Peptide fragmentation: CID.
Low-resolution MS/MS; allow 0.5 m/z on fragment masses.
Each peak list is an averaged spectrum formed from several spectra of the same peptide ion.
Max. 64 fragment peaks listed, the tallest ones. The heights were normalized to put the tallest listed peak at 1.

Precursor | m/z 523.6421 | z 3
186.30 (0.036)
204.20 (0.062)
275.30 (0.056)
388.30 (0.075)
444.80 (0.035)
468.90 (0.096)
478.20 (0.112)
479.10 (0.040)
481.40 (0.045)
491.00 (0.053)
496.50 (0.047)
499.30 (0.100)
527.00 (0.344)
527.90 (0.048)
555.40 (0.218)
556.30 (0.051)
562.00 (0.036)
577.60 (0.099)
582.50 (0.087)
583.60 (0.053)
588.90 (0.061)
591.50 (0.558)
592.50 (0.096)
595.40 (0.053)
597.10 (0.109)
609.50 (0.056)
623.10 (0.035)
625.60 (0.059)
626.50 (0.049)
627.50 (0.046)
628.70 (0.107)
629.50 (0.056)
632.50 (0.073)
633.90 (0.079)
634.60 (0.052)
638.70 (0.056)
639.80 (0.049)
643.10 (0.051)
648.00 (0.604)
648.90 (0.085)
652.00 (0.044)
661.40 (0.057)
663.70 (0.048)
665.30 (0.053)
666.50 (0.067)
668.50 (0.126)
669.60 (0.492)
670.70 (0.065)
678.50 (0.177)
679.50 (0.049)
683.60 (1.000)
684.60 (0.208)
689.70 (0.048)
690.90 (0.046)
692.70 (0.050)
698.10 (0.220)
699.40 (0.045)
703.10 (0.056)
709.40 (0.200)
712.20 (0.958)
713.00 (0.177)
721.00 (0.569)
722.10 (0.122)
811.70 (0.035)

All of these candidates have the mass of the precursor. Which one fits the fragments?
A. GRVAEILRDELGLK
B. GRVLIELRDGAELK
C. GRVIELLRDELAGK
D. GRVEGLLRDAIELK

Result: C, GRVIELLRDELAGK.

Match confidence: very strong
Fragment matches: 683.60 = b12^2, 712.20 = b13^2, 648.00 = b11^2, 591.50 = b10^2, 669.60 = y12-H2O^2, 527.00 = b9^2, 555.40 = b5, 678.50 = y12^2, 668.50 = b6, 628.70 = y11^2, 582.50 = b10-H2O^2, 388.30 = y4, 204.20 = y2, 275.30 = y3, 556.30 = b5 13C